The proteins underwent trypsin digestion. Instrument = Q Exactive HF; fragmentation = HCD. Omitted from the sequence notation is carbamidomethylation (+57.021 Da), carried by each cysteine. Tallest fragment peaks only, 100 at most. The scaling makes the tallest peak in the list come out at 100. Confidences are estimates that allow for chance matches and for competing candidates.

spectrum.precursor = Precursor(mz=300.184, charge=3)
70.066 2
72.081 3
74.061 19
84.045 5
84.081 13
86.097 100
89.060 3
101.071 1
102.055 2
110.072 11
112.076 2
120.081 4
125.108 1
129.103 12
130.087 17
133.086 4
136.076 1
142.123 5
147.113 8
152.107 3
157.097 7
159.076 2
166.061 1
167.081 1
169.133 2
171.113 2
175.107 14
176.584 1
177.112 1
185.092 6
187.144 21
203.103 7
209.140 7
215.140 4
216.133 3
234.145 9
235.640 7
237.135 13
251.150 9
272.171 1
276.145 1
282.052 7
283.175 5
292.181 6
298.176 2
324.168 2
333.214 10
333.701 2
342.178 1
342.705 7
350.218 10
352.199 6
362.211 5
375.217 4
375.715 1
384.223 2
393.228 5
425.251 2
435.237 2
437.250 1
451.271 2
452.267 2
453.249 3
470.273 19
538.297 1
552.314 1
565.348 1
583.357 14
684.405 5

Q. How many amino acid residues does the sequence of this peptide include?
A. Length: 8 residues.

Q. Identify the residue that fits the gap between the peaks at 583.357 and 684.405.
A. The difference is 101.048, which corresponds to threonine (T), residue mass 101.048.

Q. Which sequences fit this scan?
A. LTTLHVSK
ID confidence: 99%
Not ruled out: none in contention

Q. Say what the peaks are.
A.
* 72.081 = imm(V)
* 74.061 = y1++
* 84.081 = imm(K-NH3)
* 86.097 = imm(L/I)
* 110.072 = imm(H)
* 129.103 = y1-H2O
* 130.087 = y1-NH3
* 147.113 = y1
* 175.107 = internal TT-CO
* 185.092 = internal TT-H2O
* 187.144 = a2
* 203.103 = internal TT
* 209.140 = internal HV-CO
* 215.140 = b2
* 216.133 = y2-H2O
* 234.145 = y2
* 235.640 = y4++
* 237.135 = internal HV
* 251.150 = internal LH
* 283.175 = y5-H2O++
* 292.181 = y5++
* 298.176 = b3-H2O
* 324.168 = internal HVS
* 333.214 = y3
* 333.701 = y6-H2O++
* 342.705 = y6++
* 350.218 = internal LHV
* 352.199 = internal TLH
* 384.223 = y7-H2O++
* 393.228 = y7++
* 437.250 = internal LHVS
* 452.267 = y4-H2O
* 453.249 = y4-NH3
* 470.273 = y4
* 565.348 = y5-H2O
* 583.357 = y5
* 684.405 = y6

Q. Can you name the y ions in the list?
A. y1, y2, y3, y4, y5, y6 and y7.

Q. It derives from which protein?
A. NADH-ubiquinone oxidoreductase, Nqo9 subunit (Nqo9) (nuoI, D8DWN7), residues 44 to 51.